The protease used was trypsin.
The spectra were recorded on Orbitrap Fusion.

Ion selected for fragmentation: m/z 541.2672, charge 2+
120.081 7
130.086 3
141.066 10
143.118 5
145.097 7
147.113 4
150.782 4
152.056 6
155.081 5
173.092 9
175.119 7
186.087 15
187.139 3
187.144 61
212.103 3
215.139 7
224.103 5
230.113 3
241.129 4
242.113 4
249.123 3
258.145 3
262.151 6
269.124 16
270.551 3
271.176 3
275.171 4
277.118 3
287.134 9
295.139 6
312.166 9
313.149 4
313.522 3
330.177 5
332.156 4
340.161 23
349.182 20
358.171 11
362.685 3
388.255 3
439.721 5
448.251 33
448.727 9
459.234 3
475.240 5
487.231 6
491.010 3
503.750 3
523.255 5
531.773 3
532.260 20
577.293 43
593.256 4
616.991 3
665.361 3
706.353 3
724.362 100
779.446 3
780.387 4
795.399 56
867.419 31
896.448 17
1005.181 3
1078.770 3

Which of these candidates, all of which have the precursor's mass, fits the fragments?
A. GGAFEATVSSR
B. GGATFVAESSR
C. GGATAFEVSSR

Answer: C
Ion matches (b and y): 7 for A, 8 for B and 13 for C.

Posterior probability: 99%
Fragment ions: 724.362 (y(6)) | 795.399 (y(7)) | 577.293 (y(5)) | 448.251 (y(4)) | 340.161 (b(5)-18) | 532.260 (precursor-18^2) | 349.182 (y(3)) | 896.448 (y(8)) | 269.124 (b(4)-18) | 186.087 (b(3)) | 358.171 (b(5)) | 287.134 (b(4)) | 173.092 (int(AT)) | 448.727 (y(8)^2) | 145.097 (int(AT-28)) | 120.081 (imm. F) | 175.119 (y(1)) | 487.231 (b(6)-18) | 262.151 (y(2)) | 439.721 (y(8)-18^2) | 475.240 (y(9)-18^2) | 330.177 (a(5)) | 155.081 (int(AT-18)) | 332.156 (y(3)-17) | 503.750 (y(10)-18^2) | 706.353 (y(6)-18) | 249.123 (int(FE-28)) | 212.103 (int(GAT-18)) | 230.113 (int(GAT)) | 277.118 (int(FE)) | 362.685 (y(6)^2)